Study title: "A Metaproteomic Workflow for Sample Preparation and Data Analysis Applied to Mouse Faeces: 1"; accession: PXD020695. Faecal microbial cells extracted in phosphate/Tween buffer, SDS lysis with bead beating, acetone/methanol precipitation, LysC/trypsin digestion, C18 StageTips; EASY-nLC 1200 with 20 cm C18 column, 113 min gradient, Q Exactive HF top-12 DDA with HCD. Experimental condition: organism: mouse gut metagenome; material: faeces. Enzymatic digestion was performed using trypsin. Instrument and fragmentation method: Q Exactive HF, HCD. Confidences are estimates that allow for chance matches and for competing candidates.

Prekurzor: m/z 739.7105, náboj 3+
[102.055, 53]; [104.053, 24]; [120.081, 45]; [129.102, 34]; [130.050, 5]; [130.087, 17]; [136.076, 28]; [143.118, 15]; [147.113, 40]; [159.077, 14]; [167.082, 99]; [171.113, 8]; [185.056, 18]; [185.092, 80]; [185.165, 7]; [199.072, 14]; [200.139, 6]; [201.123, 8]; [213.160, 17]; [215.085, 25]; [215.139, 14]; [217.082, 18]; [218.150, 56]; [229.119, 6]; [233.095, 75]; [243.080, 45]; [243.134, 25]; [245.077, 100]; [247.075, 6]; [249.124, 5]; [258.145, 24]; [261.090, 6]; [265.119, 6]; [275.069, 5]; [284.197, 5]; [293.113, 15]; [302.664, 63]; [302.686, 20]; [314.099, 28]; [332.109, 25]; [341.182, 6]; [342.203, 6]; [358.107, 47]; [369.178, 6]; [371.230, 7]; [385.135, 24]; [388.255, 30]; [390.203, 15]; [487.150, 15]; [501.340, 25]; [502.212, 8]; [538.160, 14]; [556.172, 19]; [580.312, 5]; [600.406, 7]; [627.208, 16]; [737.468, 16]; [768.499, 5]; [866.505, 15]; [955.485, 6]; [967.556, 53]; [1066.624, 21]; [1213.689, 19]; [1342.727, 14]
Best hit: EMDESAVLEFVTEHVIGIAK
Assignment confidence: near certain, 99%
PTMs: none; Mass error: +2.8 ppm; Share of listed intensity explained: 68%; Bonds covered: 12 of 19
Explained peaks: y1 (147.113); y2 (218.150); y4 (388.255); y5 (501.340); y6 (600.406); y7 (737.468); y8 (866.505); y9 (967.556); y10 (1066.624); y11 (1213.689); y12 (1342.727); b2 (261.090); y1-H2O (129.102); y1-NH3 (130.087); y2-H2O (200.139); y2-NH3 (201.123); y4-NH3 (371.230); b2-H2O (243.080); b3-H2O (358.107); b4-H2O (487.150); a1 (102.055); a2 (233.095); int AV-CO (143.118); int SA (159.077); int AV (171.113); int VL-CO (185.165); int ES-H2O (199.072); int VL (213.160); int LE-CO (215.139); int ES (217.082); int LE (243.134); int DE (245.077); int MD (247.075); int SAV (258.145); int AVL (284.197); int DES-H2O (314.099); int DES (332.109); int VLE (342.203); int LEF (390.203); imm(M) (104.053); imm(F) (120.081)